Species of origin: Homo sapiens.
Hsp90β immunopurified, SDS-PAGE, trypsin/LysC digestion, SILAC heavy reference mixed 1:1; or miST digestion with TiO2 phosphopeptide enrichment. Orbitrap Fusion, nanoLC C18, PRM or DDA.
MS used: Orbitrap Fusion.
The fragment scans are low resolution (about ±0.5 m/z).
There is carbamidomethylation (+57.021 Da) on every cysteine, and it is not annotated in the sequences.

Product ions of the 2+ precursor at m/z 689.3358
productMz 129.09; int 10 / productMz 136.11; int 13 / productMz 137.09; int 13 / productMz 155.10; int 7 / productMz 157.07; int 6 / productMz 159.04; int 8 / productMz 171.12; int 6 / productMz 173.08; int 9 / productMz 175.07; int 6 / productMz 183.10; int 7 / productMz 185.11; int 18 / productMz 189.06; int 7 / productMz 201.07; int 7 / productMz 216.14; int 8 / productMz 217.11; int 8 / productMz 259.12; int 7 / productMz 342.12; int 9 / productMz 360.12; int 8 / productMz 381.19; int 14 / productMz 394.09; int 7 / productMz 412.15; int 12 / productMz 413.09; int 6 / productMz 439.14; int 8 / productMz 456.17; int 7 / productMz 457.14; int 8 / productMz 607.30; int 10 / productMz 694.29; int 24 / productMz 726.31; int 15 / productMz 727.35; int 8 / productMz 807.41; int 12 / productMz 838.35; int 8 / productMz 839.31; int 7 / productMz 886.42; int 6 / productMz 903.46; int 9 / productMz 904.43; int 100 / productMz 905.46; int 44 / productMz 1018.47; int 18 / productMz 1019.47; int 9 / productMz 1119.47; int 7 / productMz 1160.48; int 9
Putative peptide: SGNTNPLSSFSTR[Label:13C(6)15N(4)] (secure, 99%)
Calculated monoisotopic mass: 1376.6560 Da; Error: +0.8 ppm; Share of listed intensity explained: 57%; Cleavages seen: 7 of 12; From protein: Proto-oncogene c-Rel (REL, Q04864); Position in protein: 422-434
Interpreted peaks: {"y1": 185.11, "b3": 259.12, "b4-H2O": 342.12, "b4": 360.12, "b5-H2O": 456.17, "b5-NH3": 457.14, "y5": 607.30, "y6": 694.29, "y7": 807.41, "y8-H2O": 886.42, "y8": 904.43, "y8 isotope": 905.46, "y9": 1018.47, "y9 isotope": 1019.47, "y10": 1119.47}